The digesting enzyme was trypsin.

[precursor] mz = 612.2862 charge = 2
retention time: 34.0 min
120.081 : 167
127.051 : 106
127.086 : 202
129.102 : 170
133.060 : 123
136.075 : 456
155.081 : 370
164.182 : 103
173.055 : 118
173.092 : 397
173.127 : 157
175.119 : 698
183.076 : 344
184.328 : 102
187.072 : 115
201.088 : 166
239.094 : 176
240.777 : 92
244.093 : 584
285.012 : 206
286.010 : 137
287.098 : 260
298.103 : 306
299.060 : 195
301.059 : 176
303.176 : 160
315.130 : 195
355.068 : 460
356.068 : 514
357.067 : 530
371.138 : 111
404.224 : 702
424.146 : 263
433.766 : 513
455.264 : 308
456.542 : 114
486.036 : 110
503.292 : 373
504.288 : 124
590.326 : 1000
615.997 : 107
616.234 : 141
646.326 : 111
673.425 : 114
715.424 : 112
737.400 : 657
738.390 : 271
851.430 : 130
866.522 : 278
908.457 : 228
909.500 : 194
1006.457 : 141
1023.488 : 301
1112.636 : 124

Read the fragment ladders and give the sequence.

For precursor m/z 612.2862 and charge 2+: neutral mass 1222.558 Da.

y series (read from the C-terminus; start 19.018, water plus a proton):
y1 175.119: +156.101 = R
y2 303.176: +128.057 = Q
y3 404.224: +101.048 = T
y4 503.292: +99.068 = V
y5 590.326: +87.034 = S
y6 737.400: +147.074 = F
y7 851.430: +114.030 = N
y8 908.457: +57.027 = G
y9 1023.488: +115.031 = D
From the last y ion up to MH+: 200.08 = a gap (could be A + E, or C + P, in either order)

What the steps support is (200.08 Da)DGNFSVTQR; they leave the rest open.

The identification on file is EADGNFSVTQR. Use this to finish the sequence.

200.08: EA, 200.080 by calculation
The peptide's calculated mass is 1222.558 Da.

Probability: 0.99
Annotated peaks: 590.326 = y5 | 404.224 = y3 | 175.119 = y1 | 737.400 = y6 | 244.093 = internal-ADG | 173.092 = a2 | 503.292 = y4 | 183.076 = b2-18 | 298.103 = b3-18 | 1023.488 = y9 | 287.098 = internal-DGN | 908.457 = y8 | 120.081 = F immonium | 201.088 = b2 | 303.176 = y2 | 616.234 = b6-18 | 1006.457 = y9-17 | 851.430 = y7 | 173.055 = internal-DG | 187.072 = internal-AD